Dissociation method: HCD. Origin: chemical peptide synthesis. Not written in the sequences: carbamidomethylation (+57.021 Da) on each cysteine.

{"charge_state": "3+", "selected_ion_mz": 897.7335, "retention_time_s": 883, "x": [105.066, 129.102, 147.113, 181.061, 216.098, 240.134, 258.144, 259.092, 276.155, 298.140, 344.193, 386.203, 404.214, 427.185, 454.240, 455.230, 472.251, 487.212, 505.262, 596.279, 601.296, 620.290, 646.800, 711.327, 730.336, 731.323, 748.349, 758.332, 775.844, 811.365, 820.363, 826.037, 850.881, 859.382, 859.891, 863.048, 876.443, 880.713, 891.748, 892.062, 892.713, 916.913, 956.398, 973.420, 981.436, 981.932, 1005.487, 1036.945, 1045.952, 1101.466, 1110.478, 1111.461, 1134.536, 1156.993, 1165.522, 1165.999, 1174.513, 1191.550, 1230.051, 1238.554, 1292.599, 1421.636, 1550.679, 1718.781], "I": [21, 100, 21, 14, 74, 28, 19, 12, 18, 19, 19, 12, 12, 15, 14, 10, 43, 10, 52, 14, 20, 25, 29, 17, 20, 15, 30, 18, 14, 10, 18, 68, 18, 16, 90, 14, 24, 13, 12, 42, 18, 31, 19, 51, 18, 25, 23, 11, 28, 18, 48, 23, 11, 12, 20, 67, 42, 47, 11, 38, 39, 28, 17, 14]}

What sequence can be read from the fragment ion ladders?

From precursor m/z 897.7335 and charge 3+, the neutral mass comes to 2690.179 Da.

With water plus a proton (19.018) as the starting point, the y ladder from the C-terminus reads:
y1 147.113: +128.095 = K
y2 276.155: +129.042 = E
y3 404.214: +128.059 = Q
y4 505.262: +101.048 = T
y5 620.290: +115.028 = D
y6 748.349: +128.059 = Q
y7 876.443: +128.094 = K
y8 1005.487: +129.044 = E
y9 1134.536: +129.049 = E
y10 1191.550: +57.014 = G
y11 1292.599: +101.049 = T
y12 1421.636: +129.037 = E
y13 1550.679: +129.043 = E
y15 1718.781: +168.102 = a gap (could be A + P, in either order)
Interval from the last y ion to the full peptide (MH+): 972.40 = a gap of unknown composition

Reading from the N-terminal end, the b series starts at a proton (1.007):
b2 216.098: +215.091 = a gap (could be N + T, or Q + S, in either order)
b3 344.193: +128.095 = K
b4 472.251: +128.058 = Q
b5 601.296: +129.045 = E
b6 730.336: +129.040 = E
b7 859.382: +129.046 = E
b8 973.420: +114.038 = N

From these steps alone: [gap 215.091]KQEEEN[gap 168.102]EETGEEKQDTQEK.

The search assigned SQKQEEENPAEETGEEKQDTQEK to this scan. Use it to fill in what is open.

Gap 215.091 -> SQ (215.091)
Gap 168.102 -> PA (168.090)
The whole peptide comes to 2690.179 Da, against 2690.179 measured.

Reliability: 0.99
Explained peaks: 129.10 [y1-H2O], 147.11 [y1], 216.10 [b2], 258.14 [y2-H2O], 259.09 [EE internal], 276.16 [y2], 298.14 [PAE internal], 344.19 [b3], 386.20 [y3-H2O], 404.21 [y3], 427.19 [PAEE internal], 454.24 [b4-H2O], 455.23 [b4-NH3], 472.25 [b4], 487.21 [b8++], 505.26 [y4], 596.28 [y10++], 601.30 [b5], 620.29 [y5], 646.80 [y11++], 711.33 [y12++], 730.34 [b6], 731.32 [y6-NH3], 748.35 [y6], 775.84 [y13++], 811.37 [y14++], 826.04 [y21+++], 850.88 [y15-H2O++], 859.38 [b7], 859.89 [y15++], 876.44 [y7], 892.06 [p-NH3+++], 916.91 [y16++], 956.40 [b8-NH3], 973.42 [b8], 981.44 [y17++], 981.93 [y17++ M+1], 1005.49 [y8], 1036.95 [y18-H2O++], 1045.95 [y18++], 1101.47 [y19-H2O++], 1110.48 [y19++], 1134.54 [y9], 1166.00 [y20-NH3++], 1174.51 [y20++], 1191.55 [y10], 1230.05 [y21-NH3++], 1238.55 [y21++], 1292.60 [y11], 1421.64 [y12], 1550.68 [y13], 1718.78 [y15]